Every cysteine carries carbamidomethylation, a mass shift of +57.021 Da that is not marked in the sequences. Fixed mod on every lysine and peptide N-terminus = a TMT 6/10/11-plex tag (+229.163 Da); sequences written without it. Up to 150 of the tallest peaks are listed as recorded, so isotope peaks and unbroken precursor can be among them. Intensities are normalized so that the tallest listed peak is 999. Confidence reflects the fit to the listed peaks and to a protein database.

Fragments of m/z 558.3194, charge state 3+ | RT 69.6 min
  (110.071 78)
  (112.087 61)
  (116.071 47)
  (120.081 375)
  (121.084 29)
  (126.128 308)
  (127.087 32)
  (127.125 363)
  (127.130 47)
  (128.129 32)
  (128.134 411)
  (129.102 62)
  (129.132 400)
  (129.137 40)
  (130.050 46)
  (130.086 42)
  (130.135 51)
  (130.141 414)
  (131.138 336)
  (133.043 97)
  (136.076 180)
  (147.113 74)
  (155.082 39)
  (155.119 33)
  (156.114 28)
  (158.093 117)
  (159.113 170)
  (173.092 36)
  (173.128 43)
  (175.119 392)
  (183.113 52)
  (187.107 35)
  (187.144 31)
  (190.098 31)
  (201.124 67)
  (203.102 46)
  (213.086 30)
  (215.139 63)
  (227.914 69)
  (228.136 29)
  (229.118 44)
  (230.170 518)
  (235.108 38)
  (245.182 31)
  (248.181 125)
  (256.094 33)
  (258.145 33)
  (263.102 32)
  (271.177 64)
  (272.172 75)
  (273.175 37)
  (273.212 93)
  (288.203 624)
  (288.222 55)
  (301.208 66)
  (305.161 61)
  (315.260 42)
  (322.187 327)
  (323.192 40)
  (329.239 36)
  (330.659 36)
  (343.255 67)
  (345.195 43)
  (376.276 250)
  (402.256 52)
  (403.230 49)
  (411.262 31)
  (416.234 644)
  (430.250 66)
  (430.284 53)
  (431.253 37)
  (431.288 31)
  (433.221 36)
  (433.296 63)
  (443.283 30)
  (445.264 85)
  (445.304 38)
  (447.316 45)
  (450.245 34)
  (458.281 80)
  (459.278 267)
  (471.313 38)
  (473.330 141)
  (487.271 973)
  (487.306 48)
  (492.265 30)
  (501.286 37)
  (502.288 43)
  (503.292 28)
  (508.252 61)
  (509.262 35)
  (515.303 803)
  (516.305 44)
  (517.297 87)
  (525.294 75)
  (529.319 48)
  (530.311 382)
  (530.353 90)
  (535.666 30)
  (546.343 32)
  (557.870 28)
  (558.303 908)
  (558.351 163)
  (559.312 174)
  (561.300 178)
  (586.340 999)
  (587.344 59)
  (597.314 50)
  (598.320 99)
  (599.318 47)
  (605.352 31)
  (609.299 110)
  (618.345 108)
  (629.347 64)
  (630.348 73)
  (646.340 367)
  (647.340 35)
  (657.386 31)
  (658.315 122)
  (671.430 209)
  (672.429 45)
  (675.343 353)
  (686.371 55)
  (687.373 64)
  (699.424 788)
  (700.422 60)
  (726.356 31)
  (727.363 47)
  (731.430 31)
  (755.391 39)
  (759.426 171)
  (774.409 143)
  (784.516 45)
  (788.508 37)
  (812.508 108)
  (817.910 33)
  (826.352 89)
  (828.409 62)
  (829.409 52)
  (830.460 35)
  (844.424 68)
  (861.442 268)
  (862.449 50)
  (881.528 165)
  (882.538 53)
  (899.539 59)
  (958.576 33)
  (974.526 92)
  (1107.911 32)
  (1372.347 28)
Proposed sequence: LGDAILSVNGTDLR [99%]
Mods: only the fixed ones
Calculated mass: 1671.9358 Da
Explained intensity: 47%
Protein: Beta-2-syntrophin (SNTB2, Q13425)
Organism: Homo sapiens
Measured neutral mass: 1671.936 Da
Order not shown by the fragments: G2-D3, G10-T11
Peak identities:
ion	m/z
y1	175.119
y2	288.203
y3	403.230
y5	561.300
y6	675.343
y7	774.409
y8	861.442
y9	974.526
b1	343.255
b3	515.303
b4	586.340
b5	699.424
b6	812.508
b7	899.539
y1-17	158.093
y2-17	271.177
y6-17	658.315
y8-17	844.424
b7-18	881.528
a1	315.260
a3	487.306
a5	671.430
a6	784.516
R-17 immonium	112.087
intact tag	230.170
tag reporter	126.128
tag reporter	127.125
tag reporter	127.130
tag reporter	128.129
tag reporter	128.134
tag reporter	129.132
tag reporter	129.137
tag reporter	130.135
tag reporter	130.141
tag reporter	131.138
b3 iso1	516.305
b4 iso1	587.344
a5 iso1	672.429
b5 iso1	700.422
y8 iso1	862.449
b7-18 iso1	882.538

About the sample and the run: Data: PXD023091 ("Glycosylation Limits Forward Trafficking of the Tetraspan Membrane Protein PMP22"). Source species: Homo sapiens. The study asks how N-glycosylation and ER quality control factors limit plasma membrane trafficking of PMP22 and its Charcot-Marie-Tooth disease variants. Myc-tagged wild type, glycosylation-deficient N41Q and unstable L16P PMP22 were expressed in HEK293 cells and co-immunoprecipitated with anti-myc beads; interacting proteins were quantified by TMT 6-plex against mock (untagged) controls. Sample details: strain: HEK293; material: cell lysate; treatment: anti-myc co-immunoprecipitation (PMP22 bait); extract: anti-myc immunoprecipitate; method: TMT 6-plex, MudPIT LC-MS/MS. The digestion used trypsin. Fragmentation was done with HCD.